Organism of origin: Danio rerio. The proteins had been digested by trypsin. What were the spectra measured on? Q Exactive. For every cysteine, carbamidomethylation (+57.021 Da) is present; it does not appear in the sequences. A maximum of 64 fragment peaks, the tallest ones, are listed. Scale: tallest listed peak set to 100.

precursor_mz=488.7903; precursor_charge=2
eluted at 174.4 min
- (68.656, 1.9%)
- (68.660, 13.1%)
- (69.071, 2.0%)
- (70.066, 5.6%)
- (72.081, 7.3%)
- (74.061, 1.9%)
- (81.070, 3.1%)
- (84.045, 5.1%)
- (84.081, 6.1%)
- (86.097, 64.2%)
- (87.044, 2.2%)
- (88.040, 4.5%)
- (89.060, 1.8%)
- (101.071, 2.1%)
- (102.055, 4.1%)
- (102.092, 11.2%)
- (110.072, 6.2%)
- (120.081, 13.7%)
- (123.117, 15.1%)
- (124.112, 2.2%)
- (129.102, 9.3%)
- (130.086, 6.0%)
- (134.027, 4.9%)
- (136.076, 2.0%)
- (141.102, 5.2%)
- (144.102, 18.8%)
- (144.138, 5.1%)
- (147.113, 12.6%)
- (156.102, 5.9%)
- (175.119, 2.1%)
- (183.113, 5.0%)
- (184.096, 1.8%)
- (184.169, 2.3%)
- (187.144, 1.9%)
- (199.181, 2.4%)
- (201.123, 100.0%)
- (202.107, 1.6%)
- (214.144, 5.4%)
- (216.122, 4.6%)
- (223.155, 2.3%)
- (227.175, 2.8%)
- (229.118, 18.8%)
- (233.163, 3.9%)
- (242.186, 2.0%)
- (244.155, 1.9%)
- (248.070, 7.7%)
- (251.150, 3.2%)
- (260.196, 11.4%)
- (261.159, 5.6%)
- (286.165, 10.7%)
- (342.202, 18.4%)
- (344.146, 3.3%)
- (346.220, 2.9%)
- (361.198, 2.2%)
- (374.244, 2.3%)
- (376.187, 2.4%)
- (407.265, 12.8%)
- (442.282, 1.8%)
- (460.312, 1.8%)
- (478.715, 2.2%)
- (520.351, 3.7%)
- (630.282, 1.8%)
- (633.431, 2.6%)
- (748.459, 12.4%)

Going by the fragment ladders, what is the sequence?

Precursor at m/z 488.7903 and 2+, hence neutral mass 975.566 Da.

Beginning at water plus a proton (19.018), read the y ions from the C-terminus:
y1 147.113: +128.095 = K
y2 260.196: +113.083 = L/I
y3 407.265: +147.069 = F
y4 520.351: +113.086 = L/I
y5 633.431: +113.080 = L/I
y6 748.459: +115.028 = D
What is left from the last y ion to MH+: 228.11 = tentatively D + L/I, or E + V, order unknown

b series, read from the N-terminus, beginning at a proton (1.007):
b2 229.118: +228.111 = tentatively D + L/I, or E + V, or M + P, order unknown
b3 344.146: +115.028 = D

Together the steps give <228.111>DLLFLK, with each open stretch written as its mass. Read L as L or I.

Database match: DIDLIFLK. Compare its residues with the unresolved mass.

The gap of 228.111 is DI, calculated 228.111.
Its calculated mass is 975.564 Da, and the precursor gives 975.566.

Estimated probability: 85%
Other candidates: DLDLIFLK - 15%
What each peak is (top candidate):
Imm-K-NH3	84.081
Imm-L/I	86.097
a1	88.040
Imm-F	120.081
y1-H2O	129.102
y1-NH3	130.086
y1	147.113
int. LI-CO	199.181
a2	201.123
int. LI	227.175
b2	229.118
int. IF-CO	233.163
y2-H2O	242.186
y2	260.196
int. IF	261.159
int. IDL	342.202
b3	344.146
int. LIF	374.244
y3	407.265
y4	520.351
y5	633.431
y6	748.459